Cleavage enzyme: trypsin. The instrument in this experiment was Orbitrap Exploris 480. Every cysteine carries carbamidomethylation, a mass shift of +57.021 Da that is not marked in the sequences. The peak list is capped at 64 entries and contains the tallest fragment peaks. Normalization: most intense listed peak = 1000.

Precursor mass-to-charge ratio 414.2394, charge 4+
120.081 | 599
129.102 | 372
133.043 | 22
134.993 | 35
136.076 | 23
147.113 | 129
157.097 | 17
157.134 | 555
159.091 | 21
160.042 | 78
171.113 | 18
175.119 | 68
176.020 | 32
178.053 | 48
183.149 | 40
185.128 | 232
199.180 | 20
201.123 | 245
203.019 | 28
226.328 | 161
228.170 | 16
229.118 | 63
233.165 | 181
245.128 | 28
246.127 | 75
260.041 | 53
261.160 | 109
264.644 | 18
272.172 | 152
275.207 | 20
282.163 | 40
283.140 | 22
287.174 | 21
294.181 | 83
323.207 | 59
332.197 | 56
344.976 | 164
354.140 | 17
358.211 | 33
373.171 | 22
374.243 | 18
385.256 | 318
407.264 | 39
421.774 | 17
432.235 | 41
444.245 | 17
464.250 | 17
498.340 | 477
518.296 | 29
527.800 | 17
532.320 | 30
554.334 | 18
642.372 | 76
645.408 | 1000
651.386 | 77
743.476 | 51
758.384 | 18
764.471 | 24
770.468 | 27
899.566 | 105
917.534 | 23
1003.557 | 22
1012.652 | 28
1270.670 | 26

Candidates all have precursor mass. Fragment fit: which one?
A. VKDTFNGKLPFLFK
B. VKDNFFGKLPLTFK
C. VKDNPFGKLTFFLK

VKDTFNGKLPFLFK, choice A. Matched b and y ions by option: 10 for A, 3 for B and 5 for C.

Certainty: 99%
Assignments: 120.081 is F immonium, 129.102 is y1-H2O, 147.113 is y1, 228.170 is b2, 294.181 is y2, 407.264 is y3, 444.245 is b4, 532.320 is y9 2+, 554.334 is y4, 651.386 is y5, 764.471 is y6, 1003.557 is b9
Further peaks fit a co-eluting peptide: ICLTDHFKPLWAR (4+), giving 175.119 is y1, 432.235 is y3, 642.372 is y5, 770.468 is y6, 917.534 is y7, 1270.670 is y10